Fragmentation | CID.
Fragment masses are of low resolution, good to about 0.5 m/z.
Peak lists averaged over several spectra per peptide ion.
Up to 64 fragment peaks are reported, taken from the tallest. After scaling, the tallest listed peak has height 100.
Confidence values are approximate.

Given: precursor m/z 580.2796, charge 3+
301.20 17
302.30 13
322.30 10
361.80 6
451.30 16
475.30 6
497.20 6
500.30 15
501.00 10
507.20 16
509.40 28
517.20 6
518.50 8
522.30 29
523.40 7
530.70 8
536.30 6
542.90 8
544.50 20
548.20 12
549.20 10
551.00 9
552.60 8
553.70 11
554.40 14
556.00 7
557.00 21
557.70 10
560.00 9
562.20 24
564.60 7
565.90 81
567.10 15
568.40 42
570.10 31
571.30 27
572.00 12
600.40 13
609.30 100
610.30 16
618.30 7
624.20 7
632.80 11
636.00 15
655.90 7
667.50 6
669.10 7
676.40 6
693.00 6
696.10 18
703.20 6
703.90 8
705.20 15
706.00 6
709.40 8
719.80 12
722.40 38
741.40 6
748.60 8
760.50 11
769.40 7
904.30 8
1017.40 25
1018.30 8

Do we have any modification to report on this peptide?
Nope.

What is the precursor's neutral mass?
Take the m/z, subtract 1.00728, multiply what remains by 3, and you get 1737.817 Da.

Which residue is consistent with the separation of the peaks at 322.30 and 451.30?
Observed 129.00, residue mass 129.04, matched to glutamate (E).

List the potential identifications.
{"DSQGSLDSNLLSAEFR": "confident, 99%"}

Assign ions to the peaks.
322.30 y2 | 361.80 y6^2 | 451.30 y3 | 500.30 b10-18^2 | 509.40 b10^2 | 522.30 y4 | 523.40 y4 M+1 | 557.00 b11-18^2 | 565.90 b11^2 | 600.40 b12-18^2 | 609.30 y5 | 610.30 y5 M+1 | 632.80 y11^2 | 636.00 b13-18^2 | 667.50 y12-18^2 | 676.40 y12^2 | 703.20 b7 | 705.20 y13^2 | 709.40 b14^2 | 722.40 y6 | 904.30 b9 | 1017.40 b10 | 1018.30 b10 M+1